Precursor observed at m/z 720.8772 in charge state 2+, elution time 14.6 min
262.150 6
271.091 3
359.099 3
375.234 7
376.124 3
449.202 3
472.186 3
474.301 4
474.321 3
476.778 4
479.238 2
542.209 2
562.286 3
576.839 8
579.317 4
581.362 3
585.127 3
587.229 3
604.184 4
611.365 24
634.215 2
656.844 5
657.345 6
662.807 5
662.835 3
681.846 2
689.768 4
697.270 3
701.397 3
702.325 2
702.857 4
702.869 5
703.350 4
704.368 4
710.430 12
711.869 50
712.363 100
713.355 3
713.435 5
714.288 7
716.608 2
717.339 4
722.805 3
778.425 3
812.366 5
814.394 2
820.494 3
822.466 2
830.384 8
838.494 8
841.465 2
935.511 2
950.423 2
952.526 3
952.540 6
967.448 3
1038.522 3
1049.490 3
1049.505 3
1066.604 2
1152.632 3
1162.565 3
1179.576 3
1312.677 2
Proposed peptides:
1) QC(+57.02)SINQVHVLSR [secure, 99%]
Modified residues: carbamidomethylation on C2
Molecular formula: C59H101N21O19S
Calculated monoisotopic mass: 1439.7303 Da
Share of listed intensity explained: 72%
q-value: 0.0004
Measured neutral mass: 1439.740 Da
Identified fragments:
262.150 6 y2
271.091 3 n/a
359.099 3 b3-NH3
375.234 7 y3
376.124 3 b3
449.202 3 n/a
472.186 3 b4-NH3
474.301 4 y4
474.321 3 n/a
476.778 4 y8²⁺
479.238 2 int. NQVH
542.209 2 n/a
562.286 3 n/a
576.839 8 y10²⁺
579.317 4 n/a
581.362 3 n/a
585.127 3 n/a
587.229 3 n/a
604.184 4 n/a
611.365 24 y5
634.215 2 n/a
656.844 5 y11²⁺
657.345 6 y11²⁺ iso1
662.807 5 n/a
662.835 3 n/a
681.846 2 n/a
689.768 4 n/a
697.270 3 n/a
701.397 3 n/a
702.325 2 n/a
702.857 4 n/a
702.869 5 n/a
703.350 4 n/a
704.368 4 n/a
710.430 12 y6
711.869 50 p-H2O²⁺
712.363 100 p-NH3²⁺
713.355 3 n/a
713.435 5 n/a
714.288 7 b6-NH3
716.608 2 n/a
717.339 4 n/a
722.805 3 n/a
778.425 3 n/a
812.366 5 b7-H2O
814.394 2 n/a
820.494 3 y7-H2O
822.466 2 n/a
830.384 8 b7
838.494 8 y7
841.465 2 n/a
935.511 2 y8-NH3
950.423 2 b8-NH3
952.526 3 y8
952.540 6 n/a
967.448 3 b8
1038.522 3 n/a
1049.490 3 b9-NH3
1049.505 3 n/a
1066.604 2 n/a
1152.632 3 y10
1162.565 3 b10-NH3
1179.576 3 b10
1312.677 2 y11

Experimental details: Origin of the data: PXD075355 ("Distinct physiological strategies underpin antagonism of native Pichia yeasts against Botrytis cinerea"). Species listed for the study: Pichia kudriavzevii and Pichia kluyveri. Recorded for this sample: material: cells from culture; treatment: mono-culture. The sample was digested using trypsin. Data acquired on timsTOF Pro.